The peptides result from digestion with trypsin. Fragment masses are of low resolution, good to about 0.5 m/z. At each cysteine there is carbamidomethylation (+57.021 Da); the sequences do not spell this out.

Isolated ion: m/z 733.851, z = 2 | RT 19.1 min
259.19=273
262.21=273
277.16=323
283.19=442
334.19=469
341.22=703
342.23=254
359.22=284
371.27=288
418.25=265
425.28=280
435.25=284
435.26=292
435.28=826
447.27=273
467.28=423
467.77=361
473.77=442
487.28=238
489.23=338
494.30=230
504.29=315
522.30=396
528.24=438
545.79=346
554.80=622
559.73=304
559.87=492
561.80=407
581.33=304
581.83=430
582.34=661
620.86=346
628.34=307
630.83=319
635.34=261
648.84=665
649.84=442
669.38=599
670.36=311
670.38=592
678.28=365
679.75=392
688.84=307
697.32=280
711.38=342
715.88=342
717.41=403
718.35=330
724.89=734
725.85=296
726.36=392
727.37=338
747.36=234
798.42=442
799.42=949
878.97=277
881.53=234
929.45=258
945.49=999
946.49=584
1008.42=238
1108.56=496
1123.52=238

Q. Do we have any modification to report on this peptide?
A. No, there is none to report.

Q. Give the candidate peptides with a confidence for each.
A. AVSTYFESFPYR
How sure: high, 99%

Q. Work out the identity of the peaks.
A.
y7 945.49
y3 435.28
precursor-18^2 724.89
b4-18 341.22
y10^2 648.84
y4 582.34
y8^2 554.80
y5 or b6 669.38
y7 isotope 946.49
y8 1108.56
y6 798.42
b5 522.30
b5-18 504.29
b4 359.22
y3-17 418.25
a5 494.30

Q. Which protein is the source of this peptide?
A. Serine hydroxymethyltransferase, cytosolic (SHM2, P37291), residues 153 to 164.

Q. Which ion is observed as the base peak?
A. The ion y7 gives the peak at m/z 945.49; it corresponds to the last 7 residues (FESFPYR), charge 1+.

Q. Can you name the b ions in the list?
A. b4 and b5.

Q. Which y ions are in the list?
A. y3, y4, y6, y7, y8 and y10.